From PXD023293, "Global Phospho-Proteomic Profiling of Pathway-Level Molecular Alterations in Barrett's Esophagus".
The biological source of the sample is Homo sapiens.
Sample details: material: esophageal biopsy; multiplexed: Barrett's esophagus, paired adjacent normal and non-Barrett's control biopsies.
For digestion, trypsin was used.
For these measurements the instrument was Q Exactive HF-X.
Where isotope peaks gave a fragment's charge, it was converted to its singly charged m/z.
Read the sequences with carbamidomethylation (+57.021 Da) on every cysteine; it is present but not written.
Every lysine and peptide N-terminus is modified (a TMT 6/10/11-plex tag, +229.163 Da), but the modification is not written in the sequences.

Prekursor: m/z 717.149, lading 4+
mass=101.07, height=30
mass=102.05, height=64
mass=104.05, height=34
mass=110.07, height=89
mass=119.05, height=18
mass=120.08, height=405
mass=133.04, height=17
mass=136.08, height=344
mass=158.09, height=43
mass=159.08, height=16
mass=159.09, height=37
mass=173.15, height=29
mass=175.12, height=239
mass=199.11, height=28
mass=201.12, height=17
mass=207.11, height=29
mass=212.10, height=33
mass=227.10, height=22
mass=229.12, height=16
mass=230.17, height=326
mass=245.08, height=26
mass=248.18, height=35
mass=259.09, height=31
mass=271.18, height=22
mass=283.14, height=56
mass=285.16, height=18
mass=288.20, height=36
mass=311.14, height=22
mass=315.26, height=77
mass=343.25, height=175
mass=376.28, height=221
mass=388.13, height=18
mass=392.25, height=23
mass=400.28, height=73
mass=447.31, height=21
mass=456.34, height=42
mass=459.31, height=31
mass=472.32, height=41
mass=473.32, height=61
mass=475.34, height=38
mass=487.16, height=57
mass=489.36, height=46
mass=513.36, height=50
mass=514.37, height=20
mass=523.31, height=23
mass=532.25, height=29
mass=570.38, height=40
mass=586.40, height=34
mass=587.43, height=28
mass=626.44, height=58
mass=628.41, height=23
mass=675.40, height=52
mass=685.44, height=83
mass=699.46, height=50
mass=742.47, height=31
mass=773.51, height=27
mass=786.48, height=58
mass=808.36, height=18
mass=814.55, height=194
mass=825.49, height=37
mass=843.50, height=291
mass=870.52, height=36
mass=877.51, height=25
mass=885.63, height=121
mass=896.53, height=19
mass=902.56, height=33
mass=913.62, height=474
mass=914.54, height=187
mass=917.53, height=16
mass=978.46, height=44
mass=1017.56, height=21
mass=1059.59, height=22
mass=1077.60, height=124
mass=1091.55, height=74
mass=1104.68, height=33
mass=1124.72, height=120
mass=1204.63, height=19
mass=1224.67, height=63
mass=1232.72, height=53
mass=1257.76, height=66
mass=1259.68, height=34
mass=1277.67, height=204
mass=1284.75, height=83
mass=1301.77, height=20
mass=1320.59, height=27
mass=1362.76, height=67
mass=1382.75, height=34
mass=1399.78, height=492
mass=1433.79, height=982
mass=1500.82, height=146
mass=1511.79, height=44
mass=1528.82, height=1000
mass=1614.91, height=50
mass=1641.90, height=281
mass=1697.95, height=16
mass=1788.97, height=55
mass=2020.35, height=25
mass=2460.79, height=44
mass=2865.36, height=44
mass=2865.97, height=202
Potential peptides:
- KVQVPNCDEIFYAGTGNLLLR (99%)
Modified residues: only the fixed ones; Theoretical neutral mass: 2864.5624 Da; Intensity explained: 60%; Bond coverage: 17 of 20; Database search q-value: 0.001; Taxon: Homo sapiens; Measured neutral mass: 2864.567 Da
Fragment matches:
101.07	immonium Q
102.05	immonium E
120.08	immonium F
133.04	immonium C(cam)
136.08	immonium Y
158.09	y1-NH3+
159.08	int. GT
175.12	y1+
212.10	int. PN
230.17	intact tag
245.08	int. DE
271.18	y2-NH3+
283.14	int. FY-CO
285.16	int. GNL
288.20	y2+
311.14	int. FY
487.16	int. PNCD
514.37	y4+
587.43	b1+
628.41	y5+
685.44	y6+
786.48	y7+
814.55	b3+
825.49	y8-H2O+
843.50	y8+
885.63	a4+
896.53	y9-H2O+
913.62	b4+
914.54	y9+
1059.59	y10-H2O+
1077.60	y10+
1124.72	b6+
1224.67	y11+
1284.75	b7+
1382.75	b8-NH3+
1399.78	b8+
1500.82	a9+
1511.79	b9-NH3+
1528.82	b9+
1641.90	b10+
1788.97	b11+